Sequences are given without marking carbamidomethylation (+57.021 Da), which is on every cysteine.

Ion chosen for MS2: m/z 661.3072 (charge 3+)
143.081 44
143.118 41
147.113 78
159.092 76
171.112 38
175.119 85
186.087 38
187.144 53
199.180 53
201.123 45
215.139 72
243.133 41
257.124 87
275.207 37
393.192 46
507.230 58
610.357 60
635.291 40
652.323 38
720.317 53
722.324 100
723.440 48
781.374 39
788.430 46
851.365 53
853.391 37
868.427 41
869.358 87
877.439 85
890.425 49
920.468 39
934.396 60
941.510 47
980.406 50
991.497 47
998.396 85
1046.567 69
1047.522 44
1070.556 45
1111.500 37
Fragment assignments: 175.119 = y1, 393.192 = y3, 507.230 = y4, 635.291 = y5, 722.324 = y6, 869.358 = y7, 998.396 = y8, 143.081 = b2, 257.124 = b3, 186.087 = int. AGG
Top hit: AANAGGVATSALEM[Oxidation]SQNSMR, probability 0.99
Formula: C77H132N26O31S2; Theoretical neutral mass: 1980.8993 Da; Intensity explained: 31%; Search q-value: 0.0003

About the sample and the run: enzyme=trypsin.